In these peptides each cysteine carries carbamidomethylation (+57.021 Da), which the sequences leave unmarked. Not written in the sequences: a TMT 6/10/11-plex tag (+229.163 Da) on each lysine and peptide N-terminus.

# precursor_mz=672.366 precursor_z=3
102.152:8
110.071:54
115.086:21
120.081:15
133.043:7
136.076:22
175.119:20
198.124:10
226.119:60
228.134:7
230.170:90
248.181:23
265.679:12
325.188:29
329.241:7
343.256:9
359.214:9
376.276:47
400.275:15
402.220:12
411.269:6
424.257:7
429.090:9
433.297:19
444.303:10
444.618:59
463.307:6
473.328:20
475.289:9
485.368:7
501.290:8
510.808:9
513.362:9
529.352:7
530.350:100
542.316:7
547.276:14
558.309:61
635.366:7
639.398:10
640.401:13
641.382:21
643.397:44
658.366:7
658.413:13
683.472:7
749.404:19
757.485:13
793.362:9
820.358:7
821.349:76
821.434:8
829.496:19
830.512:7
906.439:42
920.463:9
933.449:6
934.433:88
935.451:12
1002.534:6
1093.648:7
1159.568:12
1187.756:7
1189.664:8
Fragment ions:
y3 530.35
cleaved tag 230.17
b7 934.43
b6 821.35
y1 376.28
a7 906.44
internal PQV 325.19
y4-NH3 641.38
y2 433.30
b3 547.28
y4-H2O 640.40
y4 658.41
y5 757.49
y3²⁺ 265.68
internal GGL 228.13
Imm-C(cam) 133.04
internal PQVV 424.26
Best match: MADCGGLPQVVQPGK
Assignment confidence: very strong
Molecular formula: C81[13C]8H149N21[15N]2O25S2 | Intensity explained: 45% | Cleavages seen: 8 of 14 | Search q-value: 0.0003

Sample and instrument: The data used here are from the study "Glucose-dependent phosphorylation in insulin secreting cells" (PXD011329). The material is from Rattus norvegicus. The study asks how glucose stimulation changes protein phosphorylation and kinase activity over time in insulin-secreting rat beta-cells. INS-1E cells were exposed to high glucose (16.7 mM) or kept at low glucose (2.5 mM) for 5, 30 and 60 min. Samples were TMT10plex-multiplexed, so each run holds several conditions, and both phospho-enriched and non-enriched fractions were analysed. Recorded for this sample: strain: INS-1E; material: cell lysate; medium: Krebs-Ringer bicarbonate HEPES buffer; multiplexed conditions: high glucose 16.7 mM and low glucose 2.5 mM at 5, 30 and 60 min. Protease for the digest: trypsin. Instrument used: LTQ Orbitrap Elite.